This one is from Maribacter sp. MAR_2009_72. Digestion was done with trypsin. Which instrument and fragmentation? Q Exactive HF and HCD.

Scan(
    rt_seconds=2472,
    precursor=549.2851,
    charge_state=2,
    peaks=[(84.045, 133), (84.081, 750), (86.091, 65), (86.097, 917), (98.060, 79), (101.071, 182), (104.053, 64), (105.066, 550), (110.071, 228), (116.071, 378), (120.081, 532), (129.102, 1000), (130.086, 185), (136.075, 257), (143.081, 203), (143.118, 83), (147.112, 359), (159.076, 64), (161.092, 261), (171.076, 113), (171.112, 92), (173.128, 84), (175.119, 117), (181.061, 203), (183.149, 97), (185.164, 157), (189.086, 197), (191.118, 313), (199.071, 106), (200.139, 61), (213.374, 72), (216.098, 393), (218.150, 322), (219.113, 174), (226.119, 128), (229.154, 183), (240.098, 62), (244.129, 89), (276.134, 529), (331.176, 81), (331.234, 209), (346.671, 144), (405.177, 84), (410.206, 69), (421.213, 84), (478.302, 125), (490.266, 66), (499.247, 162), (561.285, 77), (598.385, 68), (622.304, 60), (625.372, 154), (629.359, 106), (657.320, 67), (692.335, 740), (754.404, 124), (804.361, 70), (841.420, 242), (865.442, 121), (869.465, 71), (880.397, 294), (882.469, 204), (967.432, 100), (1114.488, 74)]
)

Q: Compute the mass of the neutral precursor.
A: 1096.556 Da, found by subtracting 1.00728 from the m/z and multiplying the difference by 2.

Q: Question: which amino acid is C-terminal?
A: Lysine, symbol K.

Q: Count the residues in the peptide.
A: The peptide is 9 residues long.

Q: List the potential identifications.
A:
1. SQQEFFIAK, very strong

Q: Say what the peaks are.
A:
y1 +K: 147.11
y2 +A: 218.15
y3 +I: 331.23
y4 +F: 478.30
y5 +F: 625.37
y7 +QE: 882.47
b2 +SQ: 216.10
y1-18: 129.10
y1-17: 130.09
y2-18: 200.14
y7-17: 865.44
b2-17: 199.07
internal QEF: 405.18
E-18 immonium: 84.05
K-17 immonium: 84.08
L/I immonium: 86.10
Q immonium: 101.07
F immonium: 120.08

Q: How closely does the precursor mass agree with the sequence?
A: Theoretical m/z 549.2849; mass error +0.3 ppm.